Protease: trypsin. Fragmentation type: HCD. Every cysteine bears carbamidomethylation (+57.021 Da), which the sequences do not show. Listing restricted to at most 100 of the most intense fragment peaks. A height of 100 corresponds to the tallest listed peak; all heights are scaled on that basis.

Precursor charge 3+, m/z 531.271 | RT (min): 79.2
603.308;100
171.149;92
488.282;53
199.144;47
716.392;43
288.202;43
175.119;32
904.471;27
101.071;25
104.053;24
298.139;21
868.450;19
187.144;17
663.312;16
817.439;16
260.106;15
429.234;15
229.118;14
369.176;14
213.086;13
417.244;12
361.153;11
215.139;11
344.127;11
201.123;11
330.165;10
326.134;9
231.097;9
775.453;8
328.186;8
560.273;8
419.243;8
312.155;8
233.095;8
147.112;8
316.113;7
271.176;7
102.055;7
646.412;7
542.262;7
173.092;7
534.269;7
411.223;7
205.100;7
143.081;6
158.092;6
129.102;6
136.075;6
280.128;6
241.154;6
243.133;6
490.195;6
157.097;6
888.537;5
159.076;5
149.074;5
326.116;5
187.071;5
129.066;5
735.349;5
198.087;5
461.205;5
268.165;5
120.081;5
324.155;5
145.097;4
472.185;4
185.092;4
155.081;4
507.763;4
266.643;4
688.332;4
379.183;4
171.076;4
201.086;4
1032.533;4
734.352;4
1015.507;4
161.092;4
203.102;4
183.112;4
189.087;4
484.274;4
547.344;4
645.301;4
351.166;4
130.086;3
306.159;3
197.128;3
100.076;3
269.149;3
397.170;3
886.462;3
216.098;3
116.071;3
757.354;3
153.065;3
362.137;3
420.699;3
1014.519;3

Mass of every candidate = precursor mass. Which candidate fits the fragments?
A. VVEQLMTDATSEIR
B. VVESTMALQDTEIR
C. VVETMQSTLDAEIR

Answer: C

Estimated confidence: high, 99%
Interpreted peaks: 101.071 (Q immonium); 102.055 (E immonium); 104.053 (M immonium); 158.092 (y1-NH3); 159.076 (internal-DA-CO); 161.092 (internal-ST-CO); 171.076 (internal-ST-H2O); 171.149 (a2); 173.092 (internal-AE-CO); 175.119 (y1); 187.071 (internal-DA); 187.144 (internal-TL-CO); 189.087 (internal-ST); 197.128 (internal-TL-H2O); 198.087 (internal-QS-H2O); 199.144 (b2); 201.086 (internal-AE); 201.123 (internal-VE-CO); 203.102 (internal-ET-CO); 205.100 (internal-TM-CO); 213.086 (internal-ET-H2O); 215.139 (internal-TL); 216.098 (internal-QS); 229.118 (internal-VE); 231.097 (internal-ET); 233.095 (internal-TM); 243.133 (internal-EI); 260.106 (internal-MQ); 271.176 (y2-NH3); 288.202 (y2); 312.155 (internal-VET-H2O); 316.113 (internal-DAE); 328.186 (b3); 330.165 (internal-VET); 344.127 (internal-ETM-H2O); 361.153 (internal-TMQ); 362.137 (internal-ETM); 411.223 (b4-H2O); 417.244 (y3); 429.234 (b4); 461.205 (internal-VETM); 488.282 (y4); 490.195 (internal-ETMQ); 507.763 (y9-H2O^2); 542.262 (b5-H2O); 560.273 (b5); 603.308 (y5); 688.332 (b6); 716.392 (y6); 757.354 (b7-H2O); 817.439 (y7); 886.462 (y8-H2O); 904.471 (y8); 1014.519 (y9-H2O); 1015.507 (y9-NH3); 1032.533 (y9)